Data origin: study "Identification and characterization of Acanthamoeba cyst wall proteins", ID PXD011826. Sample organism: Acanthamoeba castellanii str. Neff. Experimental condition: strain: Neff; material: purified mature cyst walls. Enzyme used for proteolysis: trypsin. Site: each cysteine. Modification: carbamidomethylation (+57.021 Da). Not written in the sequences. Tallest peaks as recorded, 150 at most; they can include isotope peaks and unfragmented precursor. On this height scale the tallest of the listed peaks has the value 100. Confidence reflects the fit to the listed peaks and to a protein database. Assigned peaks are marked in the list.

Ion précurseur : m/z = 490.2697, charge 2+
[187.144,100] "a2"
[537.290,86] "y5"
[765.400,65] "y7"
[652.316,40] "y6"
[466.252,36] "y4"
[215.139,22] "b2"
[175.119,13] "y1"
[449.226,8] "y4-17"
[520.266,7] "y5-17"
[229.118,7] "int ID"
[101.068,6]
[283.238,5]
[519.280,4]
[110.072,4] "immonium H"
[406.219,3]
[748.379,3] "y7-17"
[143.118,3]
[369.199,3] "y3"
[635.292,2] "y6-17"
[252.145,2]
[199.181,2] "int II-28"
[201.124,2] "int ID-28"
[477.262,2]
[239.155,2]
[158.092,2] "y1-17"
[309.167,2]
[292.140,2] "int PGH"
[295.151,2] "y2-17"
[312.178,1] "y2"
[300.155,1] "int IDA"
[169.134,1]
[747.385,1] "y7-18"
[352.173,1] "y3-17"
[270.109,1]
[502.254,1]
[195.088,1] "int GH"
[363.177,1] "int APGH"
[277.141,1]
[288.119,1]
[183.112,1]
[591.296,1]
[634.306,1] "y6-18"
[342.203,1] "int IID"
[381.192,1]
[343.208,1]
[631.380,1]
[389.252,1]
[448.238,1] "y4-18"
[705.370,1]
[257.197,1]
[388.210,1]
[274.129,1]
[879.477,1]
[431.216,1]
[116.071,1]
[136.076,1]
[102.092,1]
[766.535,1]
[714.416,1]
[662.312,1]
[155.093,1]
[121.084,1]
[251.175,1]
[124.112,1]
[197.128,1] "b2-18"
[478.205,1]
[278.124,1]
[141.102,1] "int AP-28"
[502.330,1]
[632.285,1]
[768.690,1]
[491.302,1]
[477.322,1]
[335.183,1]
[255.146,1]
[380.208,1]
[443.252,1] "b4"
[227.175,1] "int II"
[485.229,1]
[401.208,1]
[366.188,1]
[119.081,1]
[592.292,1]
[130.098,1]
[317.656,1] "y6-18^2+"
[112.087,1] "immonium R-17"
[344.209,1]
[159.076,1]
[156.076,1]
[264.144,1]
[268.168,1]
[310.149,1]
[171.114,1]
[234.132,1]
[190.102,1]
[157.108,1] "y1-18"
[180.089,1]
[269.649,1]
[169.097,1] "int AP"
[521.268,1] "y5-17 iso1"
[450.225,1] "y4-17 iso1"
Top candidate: TIIDAPGHR
Chance of being right: 0.99
Mods: none
Formula: C42H70N14O13
Calculated mass: 978.5247 Da
Intensity explained: 89%
Measured neutral mass: 978.525 Da